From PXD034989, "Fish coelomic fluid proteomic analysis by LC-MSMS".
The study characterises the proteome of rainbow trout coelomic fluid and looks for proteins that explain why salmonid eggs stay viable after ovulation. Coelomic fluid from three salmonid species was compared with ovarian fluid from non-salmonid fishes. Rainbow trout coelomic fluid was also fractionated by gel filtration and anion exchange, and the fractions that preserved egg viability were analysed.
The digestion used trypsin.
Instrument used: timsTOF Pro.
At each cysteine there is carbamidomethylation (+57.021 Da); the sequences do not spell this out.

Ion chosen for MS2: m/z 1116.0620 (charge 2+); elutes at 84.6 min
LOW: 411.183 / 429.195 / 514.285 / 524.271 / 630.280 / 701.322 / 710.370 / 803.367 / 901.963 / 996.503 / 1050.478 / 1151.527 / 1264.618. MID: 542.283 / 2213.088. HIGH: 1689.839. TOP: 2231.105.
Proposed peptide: LEEGLPAGSLLTTFTAQDPDR
Estimated probability: 0.90
Formula: C97H155N25O35
Monoisotopic mass: 2230.1117 Da
Error: -1.0 ppm
Matched intensity: 94%
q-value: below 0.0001
Order not fixed by the main ion series: L1-G4, P6-A7, G8-L10, T13-T15, Q17-R21
Fragment matches: 2231.105 is p | 1689.839 is y(16) | 542.283 is b(5) | 514.285 is a(5) | 1264.618 is y(11) | 429.195 is b(4) | 630.280 is y(5) | 1050.478 is y(9) | 1151.527 is y(10) | 524.271 is b(5)-H2O | 901.963 is y(17) 2+ | 701.322 is y(6) | 710.370 is b(7) | 411.183 is b(4)-H2O